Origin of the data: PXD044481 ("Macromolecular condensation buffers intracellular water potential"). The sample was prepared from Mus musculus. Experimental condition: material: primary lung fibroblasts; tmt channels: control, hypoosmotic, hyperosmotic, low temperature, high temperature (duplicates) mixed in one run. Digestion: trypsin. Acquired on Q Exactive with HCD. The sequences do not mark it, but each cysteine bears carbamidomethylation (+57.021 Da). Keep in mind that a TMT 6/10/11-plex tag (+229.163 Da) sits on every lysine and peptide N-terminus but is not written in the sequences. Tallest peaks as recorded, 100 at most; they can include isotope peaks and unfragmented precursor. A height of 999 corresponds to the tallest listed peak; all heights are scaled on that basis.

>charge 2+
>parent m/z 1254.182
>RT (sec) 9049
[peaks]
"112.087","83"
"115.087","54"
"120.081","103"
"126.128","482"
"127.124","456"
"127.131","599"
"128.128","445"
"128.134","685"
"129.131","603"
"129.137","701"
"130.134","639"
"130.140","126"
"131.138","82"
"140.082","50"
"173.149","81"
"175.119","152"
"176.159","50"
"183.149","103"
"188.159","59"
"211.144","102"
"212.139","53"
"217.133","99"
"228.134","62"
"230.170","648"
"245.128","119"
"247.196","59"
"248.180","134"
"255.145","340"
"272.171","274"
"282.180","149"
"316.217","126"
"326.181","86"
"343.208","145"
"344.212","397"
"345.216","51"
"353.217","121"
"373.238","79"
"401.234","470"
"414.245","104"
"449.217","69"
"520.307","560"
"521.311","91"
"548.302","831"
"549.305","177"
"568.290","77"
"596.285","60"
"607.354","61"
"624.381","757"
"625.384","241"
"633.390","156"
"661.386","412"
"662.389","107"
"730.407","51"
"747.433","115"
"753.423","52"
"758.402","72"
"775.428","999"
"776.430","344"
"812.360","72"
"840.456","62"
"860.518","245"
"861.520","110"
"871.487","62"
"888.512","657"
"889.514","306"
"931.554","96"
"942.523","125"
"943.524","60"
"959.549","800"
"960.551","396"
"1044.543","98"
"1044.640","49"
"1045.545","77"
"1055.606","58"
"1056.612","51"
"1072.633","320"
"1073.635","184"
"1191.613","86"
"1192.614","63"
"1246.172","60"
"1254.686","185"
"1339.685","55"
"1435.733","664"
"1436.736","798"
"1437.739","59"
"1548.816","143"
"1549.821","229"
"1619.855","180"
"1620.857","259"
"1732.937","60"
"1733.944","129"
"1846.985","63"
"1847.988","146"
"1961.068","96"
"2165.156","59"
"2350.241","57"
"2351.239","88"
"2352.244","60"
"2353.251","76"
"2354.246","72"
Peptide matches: {"NGFLNLALPFFGFSEPLAAPR": "99%"}
Chemical formula: C118[13C]4H180N27[15N]O29
Calculated monoisotopic mass: 2506.3576 Da
Matched intensity: 92%
Bond coverage: 17 of 20
Protein's organism: Mus musculus
Measured neutral mass: 2506.349 Da
Order not shown by the fragments: P9-F10, G12-F13, P16-L17
Fragment annotation: immonium R-NH3 at 112.087, immonium F at 120.081, tag reporter at 126.128, tag reporter at 127.124, tag reporter at 127.131, tag reporter at 128.128, tag reporter at 128.134, tag reporter at 129.131, tag reporter at 129.137, tag reporter at 130.134, tag reporter at 130.140, tag reporter at 131.138, y1+ at 175.119, LP-CO internal at 183.149, LP internal at 211.144, PF-CO internal at 217.133, LN internal at 228.134, whole tag at 230.170, PF internal at 245.128, y2-NH3+ at 255.145, y2+ at 272.171, ALP internal at 282.180, a1+ at 316.217, y3-NH3+ at 326.181, y3+ at 343.208, b1+ at 344.212, b1+ 13C at 345.216, PLAA internal at 353.217, a2+ at 373.238, b2+ at 401.234, y4+ at 414.245, PFFG internal at 449.217, a3+ at 520.307, a3+ 13C at 521.311, b3+ at 548.302, b3+ 13C at 549.305, PFFGF internal at 596.285, y6-NH3+ at 607.354, y6+ at 624.381, y6+ 13C at 625.384, a4+ at 633.390, b4+ at 661.386, b4+ 13C at 662.389, a5+ at 747.433, y7+ at 753.423, b5-NH3+ at 758.402, b5+ at 775.428, b5+ 13C at 776.430, y8+ at 840.456, a6+ at 860.518, a6+ 13C at 861.520, b6-NH3+ at 871.487, b6+ at 888.512, b6+ 13C at 889.514, a7+ at 931.554, b7-NH3+ at 942.523, b7-NH3+ 13C at 943.524, b7+ at 959.549, b7+ 13C at 960.551, y10+ at 1044.543, a8+ at 1044.640, y10+ 13C at 1045.545, b8-NH3+ at 1055.606, b8-NH3+ 13C at 1056.612, b8+ at 1072.633, b8+ 13C at 1073.635, y11+ at 1191.613, y11+ 13C at 1192.614, y13+ at 1435.733, y13+ 13C at 1436.736, y13+ 13C2 at 1437.739, y14+ at 1548.816, y14+ 13C at 1549.821, y15+ at 1619.855, y15+ 13C at 1620.857, y16+ at 1732.937, y17+ at 1846.985, b18+ at 2165.156